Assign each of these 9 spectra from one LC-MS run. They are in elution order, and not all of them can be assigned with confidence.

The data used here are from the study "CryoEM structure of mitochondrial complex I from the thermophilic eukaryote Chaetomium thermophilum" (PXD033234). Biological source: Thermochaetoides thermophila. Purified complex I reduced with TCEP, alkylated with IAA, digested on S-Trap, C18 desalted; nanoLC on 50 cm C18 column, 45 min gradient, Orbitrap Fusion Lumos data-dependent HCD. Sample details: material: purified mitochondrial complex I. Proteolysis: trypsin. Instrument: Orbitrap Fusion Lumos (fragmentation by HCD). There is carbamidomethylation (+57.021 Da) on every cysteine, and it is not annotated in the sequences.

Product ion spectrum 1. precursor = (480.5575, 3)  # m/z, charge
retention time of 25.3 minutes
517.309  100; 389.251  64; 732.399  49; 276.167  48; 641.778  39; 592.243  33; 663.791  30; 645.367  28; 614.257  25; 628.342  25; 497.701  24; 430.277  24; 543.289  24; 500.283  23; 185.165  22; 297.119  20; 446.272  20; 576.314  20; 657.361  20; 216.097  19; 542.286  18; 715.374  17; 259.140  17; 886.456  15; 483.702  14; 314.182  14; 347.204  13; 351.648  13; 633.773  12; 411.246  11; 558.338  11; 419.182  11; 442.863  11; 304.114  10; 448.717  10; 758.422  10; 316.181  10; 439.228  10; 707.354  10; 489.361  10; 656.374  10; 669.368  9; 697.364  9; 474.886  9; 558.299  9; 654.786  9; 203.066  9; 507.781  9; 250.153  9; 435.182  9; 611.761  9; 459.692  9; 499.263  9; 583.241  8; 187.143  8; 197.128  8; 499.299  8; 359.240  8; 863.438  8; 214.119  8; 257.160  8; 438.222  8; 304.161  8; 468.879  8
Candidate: IVGQEHYEVATR plus a calcium ion in place of two protons (+37.947 Da), site not determined (0.90)
Assigned peaks: 276.167 y2+ +TR, 347.204 y3+ +A, 446.272 y4+ +V, 438.222 y7++ +HYE, 614.257 y10++ +GQE(+37.95), 663.791 y11++ +V, 442.863 y11+++, 351.648 b6++, 497.701 b8++ +YE, 259.140 y2-NH3+, 654.786 y11-H2O++, 185.165 a2+, 474.886 parent-NH3+++

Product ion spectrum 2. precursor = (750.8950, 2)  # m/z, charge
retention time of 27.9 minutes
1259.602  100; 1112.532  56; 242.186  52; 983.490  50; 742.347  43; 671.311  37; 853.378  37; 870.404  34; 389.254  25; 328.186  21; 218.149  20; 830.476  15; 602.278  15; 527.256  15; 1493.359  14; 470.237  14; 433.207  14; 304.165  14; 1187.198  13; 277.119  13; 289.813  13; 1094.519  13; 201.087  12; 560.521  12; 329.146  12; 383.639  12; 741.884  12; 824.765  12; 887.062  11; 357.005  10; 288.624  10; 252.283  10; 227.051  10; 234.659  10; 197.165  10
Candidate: LKFEIQAGSGHDAK (0.99)
Assigned peaks: 218.149 y2+ +AK, 470.237 y4+ +HD, 527.256 y5+ +G, 671.311 y7+ +GS, 742.347 y8+ +A, 870.404 y9+ +Q, 983.490 y10+ +I, 1112.532 y11+ +E, 1259.602 y12+ +F, 242.186 b2+ +LK, 389.254 b3+ +F, 830.476 b7+, 853.378 y9-NH3+, 1094.519 y11-H2O+, 741.884 parent-H2O++, 277.119 internal-FE

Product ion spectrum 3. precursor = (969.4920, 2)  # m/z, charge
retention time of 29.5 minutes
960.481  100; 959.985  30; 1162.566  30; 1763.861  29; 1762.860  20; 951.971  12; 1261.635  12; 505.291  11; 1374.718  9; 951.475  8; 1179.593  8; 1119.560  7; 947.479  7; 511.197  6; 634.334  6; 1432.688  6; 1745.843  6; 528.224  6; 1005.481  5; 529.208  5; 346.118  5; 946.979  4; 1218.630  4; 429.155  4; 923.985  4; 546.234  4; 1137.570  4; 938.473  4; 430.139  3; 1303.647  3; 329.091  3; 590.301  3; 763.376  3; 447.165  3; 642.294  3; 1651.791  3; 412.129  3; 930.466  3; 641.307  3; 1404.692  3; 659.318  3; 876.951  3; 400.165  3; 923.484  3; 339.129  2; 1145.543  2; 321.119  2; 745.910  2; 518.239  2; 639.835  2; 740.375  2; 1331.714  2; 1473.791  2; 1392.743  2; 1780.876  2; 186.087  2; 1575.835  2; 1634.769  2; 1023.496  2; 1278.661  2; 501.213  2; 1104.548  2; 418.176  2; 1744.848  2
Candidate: QGCTVIVPYREEMAKR picked at isotope +1 (0.99)
Assigned peaks: 505.291 y4+, 634.334 y5+ +E, 763.376 y6+ +E, 1179.593 y9+ +PYR, 590.301 y9++, 1278.661 y10+ +V, 639.835 y10++, 745.910 y12++ +VI, 186.087 b2+ +QG, 346.118 b3+ +C, 447.165 b4+ +T, 546.234 b5+ +V, 659.318 b6+ +I, 1303.647 b11+, 1432.688 b12+ +E, 1634.769 b14+ +MA, 1762.860 b15+ +K, 1162.566 y9-NH3+, 1261.635 y10-NH3+, 1374.718 y11-NH3+, 1473.791 y12-NH3+, 329.091 b3-NH3+, 429.155 b4-H2O+, 430.139 b4-NH3+, 528.224 b5-H2O+, 529.208 b5-NH3+, 641.307 b6-H2O+, 642.294 b6-NH3+, 740.375 b7-H2O+, 1744.848 b15-H2O+, 1745.843 b15-NH3+, 518.239 a5+, 1404.692 a12+, 959.985 parent-H2O++, 960.481 parent-NH3++, 418.176 internal-GCTV, 1763.861 b15+ isotope

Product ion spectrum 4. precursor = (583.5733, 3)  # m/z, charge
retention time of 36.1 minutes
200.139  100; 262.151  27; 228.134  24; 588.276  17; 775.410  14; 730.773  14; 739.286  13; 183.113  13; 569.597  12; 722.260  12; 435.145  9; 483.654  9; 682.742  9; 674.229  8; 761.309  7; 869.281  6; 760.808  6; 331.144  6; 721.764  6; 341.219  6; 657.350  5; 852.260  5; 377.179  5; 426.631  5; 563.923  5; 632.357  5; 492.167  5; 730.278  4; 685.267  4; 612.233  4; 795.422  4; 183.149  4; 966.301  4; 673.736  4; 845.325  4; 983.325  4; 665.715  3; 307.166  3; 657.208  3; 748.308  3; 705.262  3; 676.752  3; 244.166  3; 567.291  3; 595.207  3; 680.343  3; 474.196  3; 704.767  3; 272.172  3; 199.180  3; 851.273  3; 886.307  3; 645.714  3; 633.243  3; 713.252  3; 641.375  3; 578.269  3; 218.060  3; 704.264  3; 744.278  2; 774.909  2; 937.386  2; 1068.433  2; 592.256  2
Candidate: unassigned

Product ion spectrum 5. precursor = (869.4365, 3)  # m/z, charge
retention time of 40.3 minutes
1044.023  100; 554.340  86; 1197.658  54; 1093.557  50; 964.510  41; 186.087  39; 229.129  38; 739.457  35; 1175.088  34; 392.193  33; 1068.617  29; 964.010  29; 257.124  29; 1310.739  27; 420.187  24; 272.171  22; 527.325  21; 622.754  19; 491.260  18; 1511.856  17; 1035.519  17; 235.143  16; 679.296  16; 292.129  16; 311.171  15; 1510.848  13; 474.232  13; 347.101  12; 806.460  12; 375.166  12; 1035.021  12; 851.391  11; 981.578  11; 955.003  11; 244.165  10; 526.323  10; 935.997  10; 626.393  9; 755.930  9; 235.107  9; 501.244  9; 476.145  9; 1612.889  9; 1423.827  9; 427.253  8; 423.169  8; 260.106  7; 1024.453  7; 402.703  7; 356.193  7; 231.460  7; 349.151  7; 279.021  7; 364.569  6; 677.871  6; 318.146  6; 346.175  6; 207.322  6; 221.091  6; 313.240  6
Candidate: GAGAYVCGEETSLIESLEGKPGKPR picked at isotope +1 (0.99)
Assigned peaks: 272.171 y2+ +PR, 554.340 y5+ +PGK, 739.457 y7+ +GK, 981.578 y9+ +LE, 1068.617 y10+ +S, 1197.658 y11+ +E, 1310.739 y12+ +I, 1423.827 y13+ +L, 1510.848 y14+ +S, 755.930 y14++, 806.460 y15++ +T, 964.010 y18++ +GEE, 1044.023 y19++ +C, 1093.557 y20++ +V, 1175.088 y21++ +Y, 186.087 b3+ +GAG, 257.124 b4+ +A, 420.187 b5+ +Y, 955.003 y18-H2O++, 1035.021 y19-H2O++, 1035.519 y19-NH3++, 501.244 b6-H2O+, 229.129 a4+, 392.193 a5+, 235.107 internal-AY, 260.106 internal-VC, 292.129 internal-GAY, 347.101 internal-CGE, 423.169 internal-YVC, 476.145 internal-CGEE, 964.510 y18++ isotope, 1511.856 y14+ isotope

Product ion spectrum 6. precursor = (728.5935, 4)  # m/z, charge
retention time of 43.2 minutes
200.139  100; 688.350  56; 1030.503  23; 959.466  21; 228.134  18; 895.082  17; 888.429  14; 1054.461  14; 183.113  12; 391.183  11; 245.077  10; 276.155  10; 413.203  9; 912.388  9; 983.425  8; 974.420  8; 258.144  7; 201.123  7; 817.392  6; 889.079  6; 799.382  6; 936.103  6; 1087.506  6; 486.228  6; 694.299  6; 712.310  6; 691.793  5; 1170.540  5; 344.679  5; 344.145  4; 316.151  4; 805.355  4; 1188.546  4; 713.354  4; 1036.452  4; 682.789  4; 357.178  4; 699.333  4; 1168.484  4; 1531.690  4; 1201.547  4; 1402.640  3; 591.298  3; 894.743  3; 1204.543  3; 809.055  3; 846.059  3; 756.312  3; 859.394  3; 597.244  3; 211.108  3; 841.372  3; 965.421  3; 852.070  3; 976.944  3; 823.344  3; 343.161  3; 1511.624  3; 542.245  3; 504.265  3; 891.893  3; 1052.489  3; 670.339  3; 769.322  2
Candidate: NIEEARPFEDLTVDEVAAAEPSIDEK with an aluminium ion in place of three protons (+23.958 Da); the site is not settled (0.90)
Assigned peaks: 276.155 y2+ +EK, 391.183 y3+ +D, 504.265 y4+ +I, 591.298 y5+ +S, 688.350 y6+ +P, 344.679 y6++, 817.392 y7+ +E, 888.429 y8+ +A, 959.466 y9+ +A, 1030.503 y10+ +A, 228.134 b2+ +NI, 357.178 b3+ +E, 713.354 b6+ +EAR, 1201.547 b10+, 891.893 b15++, 976.944 b17++ +VA, 1204.543 b22++, 258.144 y2-H2O+, 670.339 y6-H2O+, 799.382 y7-H2O+, 211.108 b2-NH3+, 699.333 b12-H2O++, 200.139 a2+, 183.113 internal-TV-H2O, 201.123 internal-TV, 245.077 internal-ED, 316.151 internal-SID, 343.161 internal-AAAE, 413.203 internal-PSID, 486.228 internal-EEAR, 542.245 internal-PSIDE

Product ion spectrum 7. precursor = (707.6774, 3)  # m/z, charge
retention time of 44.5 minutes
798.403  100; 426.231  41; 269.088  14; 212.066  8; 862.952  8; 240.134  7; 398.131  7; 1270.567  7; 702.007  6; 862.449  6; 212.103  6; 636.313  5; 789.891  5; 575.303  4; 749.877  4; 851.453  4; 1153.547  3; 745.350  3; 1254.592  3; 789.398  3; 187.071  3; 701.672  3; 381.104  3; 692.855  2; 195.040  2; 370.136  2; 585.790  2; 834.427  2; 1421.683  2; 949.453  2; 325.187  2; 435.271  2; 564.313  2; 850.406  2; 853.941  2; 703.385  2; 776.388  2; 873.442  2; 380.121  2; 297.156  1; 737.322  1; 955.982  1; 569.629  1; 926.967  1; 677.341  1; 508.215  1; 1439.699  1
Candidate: N(-17.03)NGEKPNITGFDMREFLR (0.35); alternatively NN(-17.03)GEKPNITGFDMREFLR (0.35)
Positional isomers that this scan does not fully resolve.
Assigned peaks under the best match: 435.271 y3+ +FLR, 564.313 y4+ +E, 851.453 y6+ +MR, 426.231 y6++, 585.790 y9++ +GFD, 636.313 y10++ +T, 692.855 y11++ +I, 749.877 y12++ +N, 798.403 y13++ +P, 862.449 y14++ +K, 926.967 y15++ +E, 212.066 b2+ +N(-17.03)N, 269.088 b3+ +G, 398.131 b4+ +E, 737.322 b7+ +KPN, 850.406 b8+ +I, 1270.567 b12+, 703.385 y5-NH3+, 834.427 y6-NH3+, 949.453 y7-NH3+, 1153.547 y9-NH3+, 1254.592 y10-NH3+, 789.398 y13-H2O++, 789.891 y13-NH3++, 853.941 y14-NH3++, 195.040 b2-NH3+, 380.121 b4-H2O+, 381.104 b4-NH3+, 508.215 b5-H2O+, 370.136 a4+, 701.672 parent-H2O+++, 702.007 parent-NH3+++, 187.071 internal-GE, 212.103 internal-PN, 325.187 internal-PNI, 862.952 y14++ isotope

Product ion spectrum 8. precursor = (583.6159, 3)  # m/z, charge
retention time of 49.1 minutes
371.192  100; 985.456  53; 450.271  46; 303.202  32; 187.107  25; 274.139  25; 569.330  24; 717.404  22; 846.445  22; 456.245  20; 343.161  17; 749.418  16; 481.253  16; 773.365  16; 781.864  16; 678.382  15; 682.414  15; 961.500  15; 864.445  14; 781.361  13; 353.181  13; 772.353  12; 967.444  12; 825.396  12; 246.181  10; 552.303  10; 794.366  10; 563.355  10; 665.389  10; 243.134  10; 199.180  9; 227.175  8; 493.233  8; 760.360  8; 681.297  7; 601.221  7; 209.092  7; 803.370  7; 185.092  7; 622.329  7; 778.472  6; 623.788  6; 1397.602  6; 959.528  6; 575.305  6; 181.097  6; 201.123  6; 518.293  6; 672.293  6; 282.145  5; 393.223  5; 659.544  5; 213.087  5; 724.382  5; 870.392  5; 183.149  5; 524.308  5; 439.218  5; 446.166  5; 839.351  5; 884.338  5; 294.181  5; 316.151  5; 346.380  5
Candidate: VSIDTTFPDADIFGVK plus an aluminium ion in place of three protons (+23.958 Da), site not determined (0.90)
Assigned peaks: 246.181 y2+ +VK, 303.202 y3+ +G, 450.271 y4+ +F, 563.355 y5+ +I, 678.382 y6+ +D, 749.418 y7+ +A, 985.456 y9+ +PD(+23.96), 493.233 y9++, 781.864 y14++, 187.107 b2+ +VS, 870.392 y8-H2O+, 967.444 y9-H2O+, 316.151 internal-SID

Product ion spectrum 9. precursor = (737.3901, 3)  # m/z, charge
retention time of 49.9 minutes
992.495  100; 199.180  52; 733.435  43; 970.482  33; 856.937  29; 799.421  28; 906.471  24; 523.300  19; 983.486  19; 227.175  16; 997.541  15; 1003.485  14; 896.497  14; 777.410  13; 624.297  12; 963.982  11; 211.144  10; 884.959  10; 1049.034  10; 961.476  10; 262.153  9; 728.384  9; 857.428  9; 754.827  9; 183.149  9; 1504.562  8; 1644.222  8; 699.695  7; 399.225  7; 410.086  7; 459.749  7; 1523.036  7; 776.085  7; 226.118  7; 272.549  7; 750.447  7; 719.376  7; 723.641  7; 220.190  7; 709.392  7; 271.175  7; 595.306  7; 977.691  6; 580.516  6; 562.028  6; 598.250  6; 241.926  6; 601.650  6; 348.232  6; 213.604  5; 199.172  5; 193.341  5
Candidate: unidentified